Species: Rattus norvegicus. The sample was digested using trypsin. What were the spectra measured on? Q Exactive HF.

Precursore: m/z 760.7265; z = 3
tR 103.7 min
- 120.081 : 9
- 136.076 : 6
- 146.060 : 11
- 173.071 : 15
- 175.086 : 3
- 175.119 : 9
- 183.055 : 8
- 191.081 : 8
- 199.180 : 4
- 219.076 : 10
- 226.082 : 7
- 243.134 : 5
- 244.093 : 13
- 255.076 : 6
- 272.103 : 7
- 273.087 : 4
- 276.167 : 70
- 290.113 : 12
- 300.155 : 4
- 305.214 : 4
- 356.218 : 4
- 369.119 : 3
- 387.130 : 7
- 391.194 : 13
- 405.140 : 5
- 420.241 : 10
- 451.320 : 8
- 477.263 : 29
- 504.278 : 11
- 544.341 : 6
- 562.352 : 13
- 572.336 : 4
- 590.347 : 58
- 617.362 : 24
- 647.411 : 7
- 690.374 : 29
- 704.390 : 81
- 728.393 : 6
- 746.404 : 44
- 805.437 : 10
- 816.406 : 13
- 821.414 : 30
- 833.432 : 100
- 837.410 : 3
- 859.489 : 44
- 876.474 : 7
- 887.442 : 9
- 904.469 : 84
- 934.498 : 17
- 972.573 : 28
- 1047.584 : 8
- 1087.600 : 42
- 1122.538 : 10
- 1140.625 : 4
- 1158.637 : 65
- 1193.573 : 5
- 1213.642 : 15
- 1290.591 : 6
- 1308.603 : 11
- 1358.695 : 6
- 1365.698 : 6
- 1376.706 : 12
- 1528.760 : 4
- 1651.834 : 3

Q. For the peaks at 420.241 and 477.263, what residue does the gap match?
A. Taking the difference yields 57.022, in agreement with glycine (G), residue mass 57.021.

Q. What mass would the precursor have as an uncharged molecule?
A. The calculation (m/z − 1.00728) × 3 returns 2279.158 Da.

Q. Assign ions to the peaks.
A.
ion	m/z
y1	175.119
int(NE-H2O)	226.082
int(LE)	243.134
int(NE)	244.093
y2	276.167
int(AW[+31.9898])	290.113
int(ADL)	300.155
cleaved tag	305.214
int(LLE)	356.218
y3	391.194
int(W[+31.9898]AD)	405.140
b1	420.241
b2	477.263
y4	504.278
a3	562.352
b3-H2O	572.336
b3	590.347
y5	617.362
b4	704.390
y6-H2O	728.393
y6	746.404
a5	805.437
b5-NH3	816.406
b5	833.432
y14-NH3²⁺	837.410
y7	859.489
a6	876.474
b6-NH3	887.442
b6	904.469
y8	972.573
y9	1087.600
b7	1122.538
y10-H2O	1140.625
y10	1158.637
b8	1193.573
b9-H2O	1290.591
b9	1308.603
y11-H2O	1358.695
y11	1376.706

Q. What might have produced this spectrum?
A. [+304.2071]-DGLNEAW[+31.9898]ADLLELIDTR [very likely, 90%]

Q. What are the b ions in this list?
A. b1, b2, b3, b4, b5, b6, b7, b8 and b9.